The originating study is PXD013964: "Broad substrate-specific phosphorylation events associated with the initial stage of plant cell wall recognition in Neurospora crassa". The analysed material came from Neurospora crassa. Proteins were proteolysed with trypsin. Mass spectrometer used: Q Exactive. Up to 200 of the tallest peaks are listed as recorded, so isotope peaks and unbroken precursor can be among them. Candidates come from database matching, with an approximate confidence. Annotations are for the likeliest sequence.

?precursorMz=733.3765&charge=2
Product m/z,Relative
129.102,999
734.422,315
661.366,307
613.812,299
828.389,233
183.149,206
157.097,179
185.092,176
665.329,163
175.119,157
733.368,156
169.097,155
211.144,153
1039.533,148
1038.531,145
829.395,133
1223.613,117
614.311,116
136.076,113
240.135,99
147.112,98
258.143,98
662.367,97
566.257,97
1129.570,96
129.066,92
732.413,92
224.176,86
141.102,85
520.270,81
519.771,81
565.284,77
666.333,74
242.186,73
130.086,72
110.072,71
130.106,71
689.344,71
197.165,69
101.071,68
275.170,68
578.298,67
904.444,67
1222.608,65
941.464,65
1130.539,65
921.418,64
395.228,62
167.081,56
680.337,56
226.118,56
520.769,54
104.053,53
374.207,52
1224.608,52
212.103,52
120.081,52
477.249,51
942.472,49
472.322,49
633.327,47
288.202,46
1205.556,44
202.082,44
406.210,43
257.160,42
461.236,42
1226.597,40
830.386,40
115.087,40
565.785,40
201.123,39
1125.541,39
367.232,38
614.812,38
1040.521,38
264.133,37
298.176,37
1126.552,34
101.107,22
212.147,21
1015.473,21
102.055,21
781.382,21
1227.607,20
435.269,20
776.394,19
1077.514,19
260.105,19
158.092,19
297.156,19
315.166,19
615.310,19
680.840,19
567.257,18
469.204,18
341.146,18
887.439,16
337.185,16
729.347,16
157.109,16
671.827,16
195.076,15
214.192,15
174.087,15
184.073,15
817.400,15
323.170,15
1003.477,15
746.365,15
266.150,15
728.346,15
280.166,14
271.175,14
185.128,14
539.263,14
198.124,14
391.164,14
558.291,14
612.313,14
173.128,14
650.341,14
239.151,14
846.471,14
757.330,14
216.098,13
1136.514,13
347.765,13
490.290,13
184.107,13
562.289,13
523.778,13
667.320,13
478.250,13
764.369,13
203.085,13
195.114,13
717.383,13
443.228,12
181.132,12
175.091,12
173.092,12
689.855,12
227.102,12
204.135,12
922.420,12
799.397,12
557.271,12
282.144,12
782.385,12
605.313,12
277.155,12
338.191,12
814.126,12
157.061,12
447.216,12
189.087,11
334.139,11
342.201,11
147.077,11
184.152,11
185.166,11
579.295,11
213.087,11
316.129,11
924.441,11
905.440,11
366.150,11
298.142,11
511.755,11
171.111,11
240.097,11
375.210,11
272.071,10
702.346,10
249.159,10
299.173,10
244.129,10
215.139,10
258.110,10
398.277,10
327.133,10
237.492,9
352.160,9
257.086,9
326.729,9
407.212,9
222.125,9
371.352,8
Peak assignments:
* 101.071 = immonium Q
* 102.055 = immonium E
* 120.081 = immonium F
* 141.102 = a2
* 157.109 = y1-H2O
* 158.092 = y1-NH3
* 169.097 = b2
* 175.119 = y1
* 222.125 = b3-H2O
* 240.135 = b3
* 266.150 = internal APP
* 271.175 = y2-NH3
* 288.202 = y2
* 323.170 = internal PPQ
* 337.185 = b4
* 341.146 = internal QDP
* 435.269 = y3
* 469.204 = internal PQQD
* 562.289 = b6
* 565.284 = y9 2+
* 565.785 = y9 2+ iso1
* 566.257 = internal PPQQD
* 567.257 = internal PPQQD iso1
* 613.812 = y10 2+
* 614.311 = y10 2+ iso1
* 614.812 = y10 2+ iso2
* 615.310 = y10 2+ iso3
* 661.366 = y5
* 662.367 = y5 iso1
* 776.394 = y6
* 904.444 = y7
* 905.440 = y7 iso1
* 1015.473 = y8-NH3
* 1129.570 = y9
* 1226.597 = y10
* 1227.607 = y10 iso1
Proposed peptides:
1. PAAPPQQDPEFLR	0.99
Modifications: none | Chemical formula: C66H100N18O20 | Precursor mass error: +1.6 ppm | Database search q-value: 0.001 | Protein match: DNA damage-inducible protein 1 (ddi-1, Q7S906) | Residues: 94-106 | Species: Neurospora crassa